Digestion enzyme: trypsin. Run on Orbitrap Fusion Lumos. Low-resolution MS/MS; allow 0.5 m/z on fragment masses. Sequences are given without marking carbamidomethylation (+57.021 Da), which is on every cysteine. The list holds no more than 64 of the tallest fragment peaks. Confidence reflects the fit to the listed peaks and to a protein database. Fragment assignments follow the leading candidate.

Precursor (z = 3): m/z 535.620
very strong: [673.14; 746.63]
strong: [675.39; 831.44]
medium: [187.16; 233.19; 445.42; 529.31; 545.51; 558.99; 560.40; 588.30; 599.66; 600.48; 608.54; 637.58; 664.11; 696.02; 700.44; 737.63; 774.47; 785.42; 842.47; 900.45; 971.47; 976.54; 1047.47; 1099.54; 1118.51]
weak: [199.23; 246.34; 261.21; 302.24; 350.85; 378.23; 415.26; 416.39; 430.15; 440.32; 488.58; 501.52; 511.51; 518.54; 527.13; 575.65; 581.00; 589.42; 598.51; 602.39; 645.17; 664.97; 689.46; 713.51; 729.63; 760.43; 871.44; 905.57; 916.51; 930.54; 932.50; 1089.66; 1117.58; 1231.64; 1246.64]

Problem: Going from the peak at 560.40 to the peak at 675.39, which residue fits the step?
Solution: The step is 114.99; aspartate (D) has residue mass 115.03 and matches it.

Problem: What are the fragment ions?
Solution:
y2 +VK: 246.34
y4 +AK: 445.42
y5 +D: 560.40
y6 +D: 675.39
y7 +V: 774.47
y8 +M: 905.57
y10 +PD: 1117.58
y11^2+ +R: 637.58
y12^2+ +A: 673.14
y13^2+ +F: 746.63
b2 +LF: 261.21
b6: 700.44
b6^2+: 350.85
b7 +M: 831.44
b7^2+: 416.39
b8 +V: 930.54
b10^2+ +DD: 581.00
b11 +A: 1231.64
y10-18: 1099.54
y12-18^2+: 664.11
y13-18^2+: 737.63
a2: 233.19

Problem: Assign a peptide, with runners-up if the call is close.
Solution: LFARPDMVDDAKVK
Match probability: 99%
Close rivals: none in contention

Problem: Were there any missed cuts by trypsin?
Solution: The enzyme failed to cut after K12, giving a count of 1.

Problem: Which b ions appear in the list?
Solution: b2, b6, b7, b8, b10 and b11.